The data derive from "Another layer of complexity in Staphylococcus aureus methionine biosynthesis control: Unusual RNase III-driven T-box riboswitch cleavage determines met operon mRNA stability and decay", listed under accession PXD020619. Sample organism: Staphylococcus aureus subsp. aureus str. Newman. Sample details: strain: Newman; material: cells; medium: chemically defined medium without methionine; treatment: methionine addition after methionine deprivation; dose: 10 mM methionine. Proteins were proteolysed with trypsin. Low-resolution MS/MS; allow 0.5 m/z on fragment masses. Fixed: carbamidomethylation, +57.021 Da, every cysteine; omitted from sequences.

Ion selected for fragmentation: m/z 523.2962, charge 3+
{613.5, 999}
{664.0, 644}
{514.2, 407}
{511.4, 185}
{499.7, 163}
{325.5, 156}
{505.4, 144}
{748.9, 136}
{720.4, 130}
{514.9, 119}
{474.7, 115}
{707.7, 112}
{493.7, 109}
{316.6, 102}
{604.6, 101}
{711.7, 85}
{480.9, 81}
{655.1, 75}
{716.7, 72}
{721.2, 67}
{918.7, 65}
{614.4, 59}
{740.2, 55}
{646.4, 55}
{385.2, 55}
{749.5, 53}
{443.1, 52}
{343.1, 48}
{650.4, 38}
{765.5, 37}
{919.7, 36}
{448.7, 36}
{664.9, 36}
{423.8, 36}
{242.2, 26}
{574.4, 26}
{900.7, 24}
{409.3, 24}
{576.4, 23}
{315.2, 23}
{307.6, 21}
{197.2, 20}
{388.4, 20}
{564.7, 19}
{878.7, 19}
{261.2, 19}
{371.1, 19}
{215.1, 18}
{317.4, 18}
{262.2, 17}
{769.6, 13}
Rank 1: AGLTPNK(+8)LDEK(+8)TEK(+8)
Assignment confidence: 0.99
Mods: a heavy SILAC label on K7, a heavy SILAC label on K11 and a heavy SILAC label on K14
Molecular formula: C48[13C]18H114N12[15N]6O24
Calculated mass: 1566.8679 Da
Mass error: -0.7 ppm
Explained intensity: 52%
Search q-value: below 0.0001
Precursor neutral mass: 1566.867 Da
Order taken from the database: P5-L8, E10-K11, T12-E13
Explained peaks: y3 = 385.2 | y5 = 650.4 | y6 = 765.5 | y10^2 = 613.5 | y11^2 = 664.0 | y12^2 = 720.4 | y12^3 = 480.9 | y13^2 = 748.9 | b3 = 242.2 | b4 = 343.1 | b9 = 918.7 | b13^2 = 707.7 | y10-H2O^2 = 604.6 | y12-H2O^2 = 711.7 | b9 iso1 = 919.7